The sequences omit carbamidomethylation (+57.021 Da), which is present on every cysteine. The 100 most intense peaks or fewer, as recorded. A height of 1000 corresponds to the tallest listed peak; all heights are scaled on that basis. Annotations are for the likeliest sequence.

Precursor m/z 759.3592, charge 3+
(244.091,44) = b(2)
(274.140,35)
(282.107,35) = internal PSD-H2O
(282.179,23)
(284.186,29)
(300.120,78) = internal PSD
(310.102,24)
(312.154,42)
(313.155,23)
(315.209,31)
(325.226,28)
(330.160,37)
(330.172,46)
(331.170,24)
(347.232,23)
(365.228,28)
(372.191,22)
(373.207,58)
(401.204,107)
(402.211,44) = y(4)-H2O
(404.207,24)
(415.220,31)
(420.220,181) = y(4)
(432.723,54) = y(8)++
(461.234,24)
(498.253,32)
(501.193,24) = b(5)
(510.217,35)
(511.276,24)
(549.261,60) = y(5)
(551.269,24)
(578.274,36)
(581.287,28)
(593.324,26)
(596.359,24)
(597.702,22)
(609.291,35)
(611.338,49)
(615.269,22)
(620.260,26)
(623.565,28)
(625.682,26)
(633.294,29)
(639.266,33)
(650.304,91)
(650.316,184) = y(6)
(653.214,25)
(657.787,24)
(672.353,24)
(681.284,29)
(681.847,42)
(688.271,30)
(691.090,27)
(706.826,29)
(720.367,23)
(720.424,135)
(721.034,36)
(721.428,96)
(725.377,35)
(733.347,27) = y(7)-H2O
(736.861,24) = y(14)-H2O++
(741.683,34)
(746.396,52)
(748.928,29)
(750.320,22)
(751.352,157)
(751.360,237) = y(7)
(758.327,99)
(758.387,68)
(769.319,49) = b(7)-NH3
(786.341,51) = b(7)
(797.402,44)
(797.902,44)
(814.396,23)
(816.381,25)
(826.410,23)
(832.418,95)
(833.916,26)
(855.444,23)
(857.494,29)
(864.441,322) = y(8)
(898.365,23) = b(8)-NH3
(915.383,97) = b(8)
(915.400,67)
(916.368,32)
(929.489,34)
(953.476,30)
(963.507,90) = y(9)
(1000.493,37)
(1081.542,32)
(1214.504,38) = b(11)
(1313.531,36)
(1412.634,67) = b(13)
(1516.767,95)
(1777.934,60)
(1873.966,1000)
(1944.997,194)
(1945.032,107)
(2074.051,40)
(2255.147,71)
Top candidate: NEAGEWVEPSDVVITTEGSTR
Posterior probability: 99%
Other candidates: none found
Molecular formula: C96H150N26O38 | Intensity explained: 28% | Bonds covered: 11 of 20 | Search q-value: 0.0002 | Source protein: Leucine--tRNA ligase (leuS, B8GW27) | Protein's organism: Caulobacter vibrioides | Precursor neutral mass: 2275.056 Da | Stretches of unproven order: N1-E2, A3-E5, W6-V7, P9-D11, G18-R21
Probably co-isolated: LSEAPIATDQVEYHPYLSLK [z=3] - b(4) 401.204, b(5) 498.253, b(6) 611.338, y(6) 720.424, y(16) 1873.966, y(17) 1944.997, y(18) 2074.051

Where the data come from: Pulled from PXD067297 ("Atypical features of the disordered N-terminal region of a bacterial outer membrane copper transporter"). The specimen is from Caulobacter vibrioides NA1000. The sample: strain: NA1000; medium: PYE. The protease used was trypsin. Data acquired on timsTOF Pro.